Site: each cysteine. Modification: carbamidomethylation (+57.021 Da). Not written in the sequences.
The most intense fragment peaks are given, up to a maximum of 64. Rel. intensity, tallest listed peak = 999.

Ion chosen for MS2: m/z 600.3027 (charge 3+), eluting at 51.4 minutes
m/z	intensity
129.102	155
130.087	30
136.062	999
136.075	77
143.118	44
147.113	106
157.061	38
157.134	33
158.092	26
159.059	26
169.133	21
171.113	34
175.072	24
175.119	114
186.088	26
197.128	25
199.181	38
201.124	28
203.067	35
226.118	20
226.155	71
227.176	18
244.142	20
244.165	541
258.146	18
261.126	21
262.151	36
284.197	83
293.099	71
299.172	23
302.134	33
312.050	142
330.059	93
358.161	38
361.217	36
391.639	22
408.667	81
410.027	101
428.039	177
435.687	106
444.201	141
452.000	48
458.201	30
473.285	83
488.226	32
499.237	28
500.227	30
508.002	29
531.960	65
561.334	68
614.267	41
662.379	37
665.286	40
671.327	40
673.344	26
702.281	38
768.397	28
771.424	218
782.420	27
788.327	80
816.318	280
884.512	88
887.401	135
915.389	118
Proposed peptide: SDDNRNNVIGLLEDPK, secure
Mods: none | Precursor error: +0.3 ppm | Share of listed intensity explained: 40% | Backbone bonds with an ion: 7 of 15 | Observed mass: 1797.886 Da | Order taken from the database: S1-D2, D3-N6, G10-D14
Fragment matches: y1-H2O = 129.10, y1-NH3 = 130.09, y1 = 147.11, a2 = 175.07, b2 = 203.07, y2-H2O = 226.16, y2 = 244.17, internal-IGL = 284.20, internal-LED = 358.16, b7^2 = 408.67, b8^2 = 458.20, internal-NRNN = 499.24, b6 = 702.28, y7 = 771.42, a7 = 788.33, b7 = 816.32, y8 = 884.51, a8 = 887.40, b8 = 915.39

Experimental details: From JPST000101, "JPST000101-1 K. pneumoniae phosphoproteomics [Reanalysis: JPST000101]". Species: Klebsiella pneumoniae. Recorded for this sample: extract: phosphopeptide enrichment. Enzyme: trypsin. Instrument | TripleTOF 5600.